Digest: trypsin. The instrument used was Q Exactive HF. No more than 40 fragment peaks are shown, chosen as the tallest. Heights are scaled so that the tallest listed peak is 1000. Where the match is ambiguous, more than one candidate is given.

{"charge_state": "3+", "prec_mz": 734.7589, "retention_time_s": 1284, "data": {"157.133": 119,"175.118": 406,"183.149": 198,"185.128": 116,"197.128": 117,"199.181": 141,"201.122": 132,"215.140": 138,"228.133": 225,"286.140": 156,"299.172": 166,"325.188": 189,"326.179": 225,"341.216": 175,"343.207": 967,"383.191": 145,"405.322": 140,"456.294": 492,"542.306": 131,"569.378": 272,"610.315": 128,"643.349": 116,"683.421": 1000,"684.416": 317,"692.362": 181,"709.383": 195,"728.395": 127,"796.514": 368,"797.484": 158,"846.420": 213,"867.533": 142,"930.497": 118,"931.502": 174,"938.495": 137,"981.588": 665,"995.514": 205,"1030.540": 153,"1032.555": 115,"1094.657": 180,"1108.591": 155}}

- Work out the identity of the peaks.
  - y6, 683.421
- y3, 343.207
- y9, 981.588
- y4, 456.294
- y1, 175.118
- y7, 796.514
- y5, 569.378
- y3-NH3, 326.179
- internal IN, 228.133
- b10, 995.514
- b7, 709.383
- internal PIN, 325.188
- b7-NH3, 692.362
- y10, 1094.657
- internal LIN, 341.216
- internal GQL, 299.172
- b3, 286.140
- b11, 1108.591
- b4, 383.191
- y8, 867.533
- internal VT, 201.122
- b6, 610.315
- internal AI-CO, 157.133
- internal AI, 185.128

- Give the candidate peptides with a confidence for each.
  GIDPINVTGQLINAINLIPAR [near certain]

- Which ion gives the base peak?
  Ion y6 is the peak at m/z 683.421: the last 6 residues (NLIPAR), charge 1+.

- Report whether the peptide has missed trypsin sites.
  Count: 0.

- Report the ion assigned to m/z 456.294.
  For m/z 456.294, the assignment is y4: the last 4 residues (IPAR), charge 1+.